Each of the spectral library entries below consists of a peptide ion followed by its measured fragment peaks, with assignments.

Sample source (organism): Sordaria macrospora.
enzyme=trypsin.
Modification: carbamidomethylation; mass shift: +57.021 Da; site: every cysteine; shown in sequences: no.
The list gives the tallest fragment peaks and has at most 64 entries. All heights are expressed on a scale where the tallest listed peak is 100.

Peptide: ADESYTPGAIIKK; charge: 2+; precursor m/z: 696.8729
726.4863 ... 100 [y7+]
827.5359 ... 50 [y8+]
187.0714 ... 36 [b2+]
990.5979 ... 30 [y9+]
129.1023 ... 25 [y1-H2O+]
1077.6306 ... 25 [y10+]
339.2025 ... 17 [int(PGAI)]
1135.6191 ... 17
275.2075 ... 14 [y2+]
452.2863 ... 13 [int(PGAII)]
136.0758 ... 13 [immonium Y]
316.1128 ... 13 [b3+]
385.1356 ... 11 [b4-H2O+]
403.1473 ... 11 [b4+]
147.1127 ... 10 [y1+]
159.0766 ... 10 [a2+]
102.0551 ... 10 [immonium E]
388.2930 ... 9 [y3+]
245.0766 ... 9 [int(DE)]
580.3863 ... 9
217.0817 ... 8 [int(ES)]
141.0657 ... 8
939.5020 ... 8
621.4073 ... 8
629.4319 ... 7 [y6+]
332.1085 ... 7 [int(DES)]
649.2454 ... 6 [b6-H2O+]
451.2291 ... 6
520.2011 ... 6
197.1281 ... 6
538.2170 ... 5
240.1341 ... 5
314.0974 ... 5 [int(DES-H2O)]
727.3383 ... 5
825.4046 ... 5
938.4806 ... 5
130.0866 ... 5 [y1-NH3+]
1206.6614 ... 5 [y11+]
501.3738 ... 5 [y4+]
440.2500 ... 5
199.0713 ... 4 [int(ES-H2O)]
424.2920 ... 4
972.5757 ... 4 [y9-H2O+]
809.5239 ... 4 [y8-H2O+]
548.1960 ... 4 [b5-H2O+]
463.1836 ... 4
667.2596 ... 4 [b6+]
288.1195 ... 4 [a3+]
434.1550 ... 4
362.1348 ... 4
251.1030 ... 4 [int(SY)]
242.1855 ... 4 [int(IK)]
553.3336 ... 4
334.1394 ... 3 [int(SYT-H2O)]
265.1183 ... 3 [int(YT)]
367.1241 ... 3
310.2121 ... 3
594.8280 ... 3 [y11-H2O++]
783.5059 ... 3
169.1338 ... 3
681.4290 ... 3
632.7443 ... 3
352.1506 ... 3 [int(SYT)]
1134.6104 ... 3
How sure: 0.99

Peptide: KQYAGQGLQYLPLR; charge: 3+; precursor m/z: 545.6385
661.4026 ... 100 [y5+]
789.4609 ... 82 [y6+]
385.2544 ... 64 [y3+]
733.3620 ... 57 [b7+]
498.3386 ... 36 [y4+]
772.4330 ... 29 [y6-NH3+]
136.0755 ... 28 [immonium Y]
368.2285 ... 18 [y3-NH3+]
846.4447 ... 18 [b8+]
175.1189 ... 18 [y1+]
716.3347 ... 14 [b7-NH3+]
974.5098 ... 11 [b9+]
129.1027 ... 9
548.2798 ... 8 [b5+]
143.1177 ... 8 [int(GL-CO)]
622.3302 ... 8
565.3064 ... 8
715.3584 ... 7 [b7-H2O+]
676.3374 ... 7 [b6+]
523.2595 ... 7
491.2600 ... 6 [b4+]
771.4509 ... 6
249.1594 ... 6
959.5719 ... 6 [y8+]
863.4852 ... 5
186.0870 ... 5 [int(GQ)]
386.2301 ... 5
129.0656 ... 4 [int(AG)]
360.1972 ... 4
367.1857 ... 4 [b7++]
193.1317 ... 4 [y3++]
829.4137 ... 4 [b8-NH3+]
211.1438 ... 4 [int(LP)]
171.1129 ... 4 [int(GL)]
183.1490 ... 4 [int(LP-CO)]
292.1295 ... 3 [int(QY)]
288.2039 ... 3 [y2+]
957.4696 ... 3 [b9-NH3+]
264.1342 ... 3 [int(QY-CO)]
240.1345 ... 3 [b2-NH3+]
247.1073 ... 3
481.3108 ... 3 [y4-NH3+]
257.1609 ... 3 [b2+]
902.5404 ... 3 [y7+]
818.4448 ... 3
698.3271 ... 3
239.1502 ... 3 [b2-H2O+]
299.1710 ... 3 [int(QGL)]
659.3113 ... 3 [b6-NH3+]
314.1460 ... 3 [int(AGQG)]
367.2432 ... 3 [y3-H2O+]
828.4365 ... 2 [b8-H2O+]
257.1250 ... 2 [int(AGQ)]
271.1768 ... 2 [y2-NH3+]
242.1505 ... 2 [int(LQ)]
588.2468 ... 2
243.1082 ... 2 [int(GQG)]
185.1650 ... 2
325.2233 ... 2
420.2283 ... 2 [b3+]
274.1176 ... 2
1137.5522 ... 2 [b10+]
356.1935 ... 2 [int(GQGL)]
717.3520 ... 2
How sure: 0.99

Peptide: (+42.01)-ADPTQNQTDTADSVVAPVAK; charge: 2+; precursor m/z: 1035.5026
414.2705 ... 100 [y4+]
485.3075 ... 52 [y5+]
1273.6622 ... 27 [y13+]
584.3769 ... 24 [y6+]
1516.7600 ... 23
218.1495 ... 22 [y2+]
1172.6176 ... 18 [y12+]
1824.9091 ... 16 [y18-NH3+]
327.1660 ... 16 [int(PTQ)]
309.1556 ... 12 [int(PTQ-H2O)]
921.9677 ... 12
1515.7683 ... 12 [y15+]
1057.5844 ... 12 [y11+]
770.4733 ... 11 [y8+]
797.3435 ... 11 [b7+]
569.2721 ... 10
885.5006 ... 10 [y9+]
268.1658 ... 9 [int(VAP)]
1402.7197 ... 9
1384.6782 ... 9 [y14-NH3+]
785.3405 ... 8
956.5469 ... 8 [y10+]
886.5157 ... 7
409.1728 ... 7 [b4-H2O+]
199.1075 ... 6 [int(PT)]
441.2123 ... 6 [int(PTQN)]
181.0966 ... 6 [int(PT-H2O)]
424.1842 ... 5
442.1975 ... 5
899.3874 ... 5
296.1226 ... 5 [int(DPT-H2O)]
556.2387 ... 5
1498.7179 ... 5 [y15-NH3+]
197.1283 ... 4 [int(PV)]
670.2965 ... 4
1401.7000 ... 4 [y14+]
147.1126 ... 4 [y1+]
196.9646 ... 4
427.1844 ... 4 [b4+]
467.2980 ... 4
684.2938 ... 4
314.1349 ... 4 [int(DPT)]
171.1125 ... 4 [int(VA)]
552.2382 ... 4
216.1342 ... 4
200.1396 ... 3 [y2-H2O+]
243.1091 ... 3 [int(QN)]
339.2022 ... 3 [int(APVA)]
683.4456 ... 3 [y7+]
669.2817 ... 3 [b6+]
768.3109 ... 3
169.1333 ... 3 [int(PV-CO)]
326.1356 ... 3 [b3+]
426.1961 ... 3
244.1657 ... 3
813.9027 ... 3 [y16-NH3++]
317.2186 ... 3 [y3+]
653.2850 ... 3
396.2595 ... 3 [y4-H2O+]
870.4339 ... 3
1627.7749 ... 2
537.2314 ... 2 [b5-H2O+]
1481.7373 ... 2
1055.4310 ... 2
How sure: 0.99

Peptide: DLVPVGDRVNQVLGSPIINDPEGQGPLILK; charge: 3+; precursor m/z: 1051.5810
1603.9053 ... 100 [y15+]
1549.8306 ... 89 [b15+]
229.1175 ... 73 [b2+]
1472.7284 ... 70
1280.6901 ... 61 [y12+]
1405.7617 ... 60 [b13+]
965.5162 ... 50
1166.6418 ... 50 [y11+]
1413.7593 ... 46
1222.6545 ... 43
1292.6909 ... 40 [b12+]
1204.6404 ... 40
640.4367 ... 34 [y6+]
1078.5989 ... 33
825.5159 ... 32 [y8+]
1393.7664 ... 31 [y13+]
1774.9286 ... 28
553.2979 ... 28 [int(PIIND)]
866.4475 ... 27
1531.8254 ... 26 [b15-H2O+]
1193.6295 ... 25 [b11+]
260.1971 ... 24 [y2+]
1328.7280 ... 24
1747.9617 ... 23 [y17+]
328.1859 ... 16 [b3+]
1432.7637 ... 14
1135.6150 ... 13
1463.7986 ... 13
1413.2672 ... 12 [y27++]
1327.7344 ... 12
1760.9749 ... 11
1409.7334 ... 11
1462.8140 ... 11 [b14+]
583.4156 ... 11 [y5+]
1404.7644 ... 10 [y27-NH3++]
324.2285 ... 10 [int(PII)]
1264.6943 ... 10 [a12+]
1680.9163 ... 10
1506.8240 ... 10 [y14+]
1432.7911 ... 10
438.2728 ... 9 [int(PIIN)]
282.1803 ... 9
792.4276 ... 9
1021.4910 ... 9
1033.5872 ... 8 [y10-H2O+]
1065.5585 ... 8 [b10+]
679.3391 ... 8
1408.7405 ... 8
1522.8083 ... 7
774.4091 ... 7
1521.8237 ... 7
1605.8770 ... 7
939.5066 ... 7
1377.7443 ... 7
937.5217 ... 7 [y9-NH3+]
1545.8088 ... 7
1263.6499 ... 6 [y12-NH3+]
738.3873 ... 6
1134.5691 ... 6
343.1620 ... 6 [int(IND)]
1265.6820 ... 6
954.5549 ... 6 [y9+]
355.1978 ... 6 [int(LGSP)]
905.5038 ... 6
How sure: 0.99

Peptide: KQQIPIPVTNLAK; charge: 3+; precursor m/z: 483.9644
742.4453 ... 100 [y7+]
498.3024 ... 75 [b4+]
546.3243 ... 23 [y5+]
645.3907 ... 15 [y6+]
481.2769 ... 14 [b4-NH3+]
708.4400 ... 14 [b6+]
169.1332 ... 11 [int(PV-CO)]
595.3573 ... 10 [b5+]
385.2188 ... 10 [b3+]
525.3031 ... 10 [int(PVTNL)]
235.6579 ... 9
298.1792 ... 8 [b5++]
412.2179 ... 7 [int(PVTN)]
183.1490 ... 7 [int(IP-CO)]
680.4460 ... 6 [a6+]
197.1281 ... 6 [int(PV)]
596.3451 ... 5
497.3087 ... 5
329.1800 ... 5 [int(TNL)]
445.2748 ... 4 [y4+]
470.3114 ... 4 [a4+]
129.1018 ... 4 [y1-H2O+]
216.0984 ... 4 [int(TN)]
147.1125 ... 4 [y1+]
480.2930 ... 4 [b4-H2O+]
218.1499 ... 3 [y2+]
370.2007 ... 3
301.8016 ... 3
474.7821 ... 3
567.3571 ... 3 [a5+]
249.6563 ... 3 [b4++]
568.3437 ... 3
368.1924 ... 3 [b3-NH3+]
400.2164 ... 2 [int(TNLA)]
331.2324 ... 2 [y3+]
464.2505 ... 2
196.7184 ... 2
130.0860 ... 2 [y1-NH3+]
394.2082 ... 2
242.1502 ... 2 [int(QI)]
448.2752 ... 2
508.2720 ... 2
211.1435 ... 2 [int(IP)]
197.1642 ... 2
467.2976 ... 2
579.3147 ... 2
529.2944 ... 2 [y5-NH3+]
275.6705 ... 2
362.7187 ... 2 [y7-H2O++]
228.1344 ... 2 [int(NL)]
578.3303 ... 2 [b5-NH3+]
240.1331 ... 1 [b2-NH3+]
257.1242 ... 1 [int(QQ)]
257.1602 ... 1 [b2+]
280.1637 ... 1
725.4191 ... 1 [y7-NH3+]
463.2641 ... 1
562.3590 ... 1
566.3641 ... 1
367.2028 ... 1
724.4283 ... 1 [y7-H2O+]
How sure: 0.99